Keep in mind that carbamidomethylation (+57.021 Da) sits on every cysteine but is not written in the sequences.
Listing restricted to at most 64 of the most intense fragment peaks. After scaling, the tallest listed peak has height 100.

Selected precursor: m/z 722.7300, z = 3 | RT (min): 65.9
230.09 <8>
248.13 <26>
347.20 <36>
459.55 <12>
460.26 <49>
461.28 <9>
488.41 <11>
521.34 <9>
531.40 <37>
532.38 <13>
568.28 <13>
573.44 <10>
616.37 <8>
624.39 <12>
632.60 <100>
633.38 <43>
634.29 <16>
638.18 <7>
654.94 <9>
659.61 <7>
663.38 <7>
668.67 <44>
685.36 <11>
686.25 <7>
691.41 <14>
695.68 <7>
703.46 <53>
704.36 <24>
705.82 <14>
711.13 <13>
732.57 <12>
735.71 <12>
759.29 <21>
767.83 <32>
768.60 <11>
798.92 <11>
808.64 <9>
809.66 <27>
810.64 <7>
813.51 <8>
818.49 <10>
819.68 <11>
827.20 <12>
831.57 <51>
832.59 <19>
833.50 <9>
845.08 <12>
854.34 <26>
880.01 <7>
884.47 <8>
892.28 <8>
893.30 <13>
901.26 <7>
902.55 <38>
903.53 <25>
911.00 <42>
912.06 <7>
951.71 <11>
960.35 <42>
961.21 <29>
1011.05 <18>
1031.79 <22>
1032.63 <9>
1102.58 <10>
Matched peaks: 248.13 y2 +TK | 347.20 y3 +V | 460.26 y4 +L | 531.40 y5 +A | 632.60 y6 +T | 703.46 y7 +A | 831.57 y8 +Q | 902.55 y9 +A | 1031.79 y10 +E | 1102.58 y11 +A | 568.28 b12^2+ | 668.67 b14^2+ +EA | 732.57 b15^2+ +Q | 767.83 b16^2+ +A | 818.49 b17^2+ +T | 854.34 b18^2+ +A | 960.35 b20^2+ +LV | 230.09 y2-H2O | 813.51 y8-H2O | 884.47 y9-H2O | 659.61 b14-H2O^2+ | 809.66 b17-H2O^2+ | 845.08 b18-H2O^2+ | 461.28 y4 M+1 | 532.38 y5 M+1 | 704.36 y7 M+1 | 832.59 y8 M+1 | 903.53 y9 M+1 | 1032.63 y10 M+1
Suggested sequence: LGEHATGLLTAAEAQATALVTK
Confidence in the match: 0.99
Theoretical neutral mass: 2165.1692 Da; Precursor error: -0.5 ppm; Bond coverage: 10 of 21; From protein: Adhesin (H641_01903, U1GMJ2); Residues: 80-101; Stretches of unproven order: L1-A11, T21-K22

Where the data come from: Species of origin: Cutibacterium granulosum DSM 20700. For digestion, trypsin was used. Spectra were acquired by CID fragmentation; the instrument was Orbitrap Fusion Lumos. Expect fragment mass errors of up to 0.5 m/z.